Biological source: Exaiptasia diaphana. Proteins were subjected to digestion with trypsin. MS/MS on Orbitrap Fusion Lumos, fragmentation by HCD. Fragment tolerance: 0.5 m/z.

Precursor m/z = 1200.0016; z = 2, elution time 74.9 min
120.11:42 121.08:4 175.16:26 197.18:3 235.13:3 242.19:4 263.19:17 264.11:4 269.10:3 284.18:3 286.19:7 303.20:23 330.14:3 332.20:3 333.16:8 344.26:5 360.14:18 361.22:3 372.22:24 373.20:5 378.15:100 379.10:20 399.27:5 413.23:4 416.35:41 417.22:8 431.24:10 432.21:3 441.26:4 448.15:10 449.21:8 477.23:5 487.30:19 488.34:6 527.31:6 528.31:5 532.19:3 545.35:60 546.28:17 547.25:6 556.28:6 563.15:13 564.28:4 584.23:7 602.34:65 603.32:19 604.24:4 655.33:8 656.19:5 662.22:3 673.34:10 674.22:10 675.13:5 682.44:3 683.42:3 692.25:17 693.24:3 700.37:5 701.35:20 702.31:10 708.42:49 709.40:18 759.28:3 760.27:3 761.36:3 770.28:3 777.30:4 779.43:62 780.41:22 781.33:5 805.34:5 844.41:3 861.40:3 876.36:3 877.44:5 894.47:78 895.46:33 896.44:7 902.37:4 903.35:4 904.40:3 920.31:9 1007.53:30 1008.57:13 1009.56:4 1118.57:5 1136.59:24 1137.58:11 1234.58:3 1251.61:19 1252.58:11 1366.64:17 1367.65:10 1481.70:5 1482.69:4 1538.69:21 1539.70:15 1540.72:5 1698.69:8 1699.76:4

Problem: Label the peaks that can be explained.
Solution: y1 (175.16), y2 (303.20), y3 (416.35), y4 (545.35), y5 (708.42), y6 (779.43), y7 (894.47), y8 (1007.53), y9 (1136.59), y10 (1251.61), y11 (1366.64), y12 (1481.70), y13 (1538.69), y14 (1698.69), b3 (372.22), b4 (487.30), b5 (602.34), b6 (701.35), b7 (861.40), y2-NH3 (286.19), y3-NH3 (399.27), y4-H2O (527.31), y7-H2O (876.36), y7-NH3 (877.44), y9-H2O (1118.57), y10-NH3 (1234.58), b5-H2O (584.23), b6-H2O (683.42), b7-NH3 (844.41), a2 (197.18), a3 (344.26), a6 (673.34), immonium F (120.11), b3 iso1 (373.20), y3 iso1 (417.22), b4 iso1 (488.34), y4 iso1 (546.28), b5 iso1 (603.32), b6 iso1 (702.31), y5 iso1 (709.40), y6 iso1 (780.41), y7 iso1 (895.46), y8 iso1 (1008.57), y9 iso1 (1137.58), y10 iso1 (1252.58), y11 iso1 (1367.65), y12 iso1 (1482.69), y13 iso1 (1539.70), y14 iso1 (1699.76)

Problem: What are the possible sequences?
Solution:
- (-17.03)-QIFDDVC(+57.02)GDDDEIDAYELQR	almost certain

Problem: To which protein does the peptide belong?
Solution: Uncharacterized protein (A0A913X0D8), residues 504 to 523; it is shared, with other genes numbering 1.

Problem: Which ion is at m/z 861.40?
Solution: The signal at m/z 861.40 is annotated b7: the first 7 residues (QIFDDVC), charge 1+.

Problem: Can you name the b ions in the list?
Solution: b3, b4, b5, b6 and b7.